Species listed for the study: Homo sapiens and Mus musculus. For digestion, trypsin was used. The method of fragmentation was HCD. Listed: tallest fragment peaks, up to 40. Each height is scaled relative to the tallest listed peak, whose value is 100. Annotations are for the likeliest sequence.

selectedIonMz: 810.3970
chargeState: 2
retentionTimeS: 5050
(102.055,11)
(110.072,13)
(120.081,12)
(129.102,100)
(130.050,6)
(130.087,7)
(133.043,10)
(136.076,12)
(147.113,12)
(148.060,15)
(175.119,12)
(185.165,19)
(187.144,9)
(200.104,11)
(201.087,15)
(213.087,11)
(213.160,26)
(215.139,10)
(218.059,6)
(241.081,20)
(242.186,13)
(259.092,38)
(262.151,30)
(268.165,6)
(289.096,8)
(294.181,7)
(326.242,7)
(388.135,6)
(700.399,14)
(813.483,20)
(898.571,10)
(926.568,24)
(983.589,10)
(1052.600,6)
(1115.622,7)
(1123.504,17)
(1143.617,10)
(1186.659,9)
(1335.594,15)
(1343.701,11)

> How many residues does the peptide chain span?
Residues: 14.

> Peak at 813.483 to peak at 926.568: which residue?
They sit 113.085 apart, and that matches leucine or isoleucine (L/I) (residue mass 113.084).

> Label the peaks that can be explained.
[(148.060, "y1"), (215.139, "b2"), (700.399, "b6"), (813.483, "b7"), (926.568, "b8"), (983.589, "b9"), (1143.617, "b10"), (1343.701, "b12"), (130.050, "y1-H2O"), (259.092, "y2-H2O"), (388.135, "y3-H2O"), (187.144, "a2"), (898.571, "a8"), (1115.622, "a10"), (289.096, "internal GC(+57.02)A"), (102.055, "immonium E"), (133.043, "immonium C(cam)")]

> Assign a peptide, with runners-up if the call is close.
ITLRSELLGC(+57.02)AEEE (99%)

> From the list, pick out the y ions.
y1.

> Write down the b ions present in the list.
b2, b6, b7, b8, b9, b10 and b12.